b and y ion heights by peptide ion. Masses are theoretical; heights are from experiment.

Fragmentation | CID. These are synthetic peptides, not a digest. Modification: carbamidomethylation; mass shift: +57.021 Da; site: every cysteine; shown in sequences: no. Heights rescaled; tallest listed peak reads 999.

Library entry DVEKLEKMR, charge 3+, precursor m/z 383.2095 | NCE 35
(175.119 20) y1
(215.103 60) b2
(217.631 10) y3++
(306.159 50) y2
(338.694 40) y5++
(357.687 20) b6++
(402.742 130) y6++
(434.254 50) y3
(467.263 999) y7++
(472.240 10) b4
(487.255 10) b8++
(516.797 70) y8++
(563.297 20) y4
(676.381 40) y5

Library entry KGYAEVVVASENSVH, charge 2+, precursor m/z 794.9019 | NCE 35
(255.145 40) y2
(342.177 50) y3
(349.187 30) b3
(420.224 80) b4
(421.704 40) y8++
(456.220 130) y4
(471.238 60) y9++
(502.774 20) b10++
(520.772 30) y10++
(549.267 190) b5
(567.295 50) b11++
(585.263 140) y5
(620.812 110) y12++
(624.317 20) b12++
(648.335 370) b6
(667.833 130) b13++
(672.295 430) y6
(702.344 40) y13++
(717.367 70) b14++
(730.854 190) y14++
(743.332 679) y7
(747.404 599) b7
(842.400 599) y8
(846.472 569) b8
(917.509 440) b9
(941.469 589) y9
(1004.541 180) b10
(1040.537 260) y10
(1133.584 140) b11
(1169.580 150) y11
(1240.617 110) y12
(1247.627 100) b12
(1334.659 90) b13
(1403.680 30) y13
(1433.727 999) b14
(1460.702 130) y14

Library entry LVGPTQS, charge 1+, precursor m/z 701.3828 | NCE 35
(234.108 40) y2
(367.234 20) b4
(432.209 200) y4
(468.282 60) b5
(489.230 999) y5
(588.299 60) y6
(596.340 310) b6

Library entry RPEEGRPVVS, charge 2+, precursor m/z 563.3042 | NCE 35
(205.118 54) y2
(254.161 324) b2
(363.188 297) b6++
(383.204 270) b3
(401.239 162) y4
(411.714 54) b7++
(461.249 243) b8++
(485.254 189) y9++
(510.783 999) b9++
(512.246 459) b4
(569.268 54) b5
(614.362 567) y6
(725.369 270) b6
(743.405 486) y7
(872.447 324) y8
(969.500 567) y9

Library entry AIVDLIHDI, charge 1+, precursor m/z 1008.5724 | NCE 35
(384.188 390) y3
(399.224 60) b4
(497.272 90) y4
(512.308 280) b5
(610.356 100) y5
(625.392 220) b6
(725.383 120) y6
(762.451 579) b7
(824.451 100) y7
(877.478 999) b8

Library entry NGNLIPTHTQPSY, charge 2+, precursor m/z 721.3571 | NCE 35
(269.113 20) y2
(286.115 40) b3
(366.166 220) y3
(399.199 130) b4
(494.225 30) y4
(512.283 190) b5
(587.304 10) b11++
(630.820 60) b12++
(732.331 10) y6
(930.432 999) y8
(948.490 10) b9
(1043.516 150) y9
(1076.548 490) b10
(1156.600 40) y10

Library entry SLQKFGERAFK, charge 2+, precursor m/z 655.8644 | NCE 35
(201.123 91) b2
(294.181 136) y2
(325.685 136) y5++
(329.182 91) b3
(354.195 318) y6++
(365.218 45) y3
(427.730 45) y7++
(457.277 136) b4
(473.759 227) b8++
(491.777 227) y8++
(509.277 136) b9++
(521.319 227) y4
(555.806 409) y9++
(582.812 500) b10++
(604.345 318) b5
(612.348 409) y10++
(650.362 91) y5
(661.367 91) b6
(707.383 545) y6
(790.409 227) b7
(854.452 999) y7
(946.510 91) b8
(982.547 454) y8
(1017.548 182) b9
(1110.605 91) y9
(1164.616 272) b10

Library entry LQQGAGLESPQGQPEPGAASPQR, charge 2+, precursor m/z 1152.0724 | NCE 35
(400.230 80) y3
(487.262 120) y4
(498.267 20) b5
(555.289 20) b6
(558.299 80) y5
(629.337 30) y6
(668.373 40) b7
(686.358 20) y7
(753.868 10) y15++
(783.411 699) y8
(797.415 150) b8
(884.447 160) b9
(903.442 20) y18++
(912.453 30) y9
(967.472 30) y20++
(1009.506 999) y10
(1031.501 240) y21++
(1095.530 30) y22++
(1109.559 100) b11
(1137.565 50) y11
(1166.580 30) b12
(1194.586 160) y12
(1294.639 450) b13
(1322.645 20) y13
(1391.691 10) b14
(1419.698 500) y14
(1506.729 450) y15
(1520.734 290) b15
(1617.787 30) b16
(1635.772 130) y16
(1674.808 10) b17
(1745.845 40) b18
(1748.856 10) y17
(1805.878 60) y18
(1816.882 60) b19
(1903.914 70) b20
(1933.936 10) y20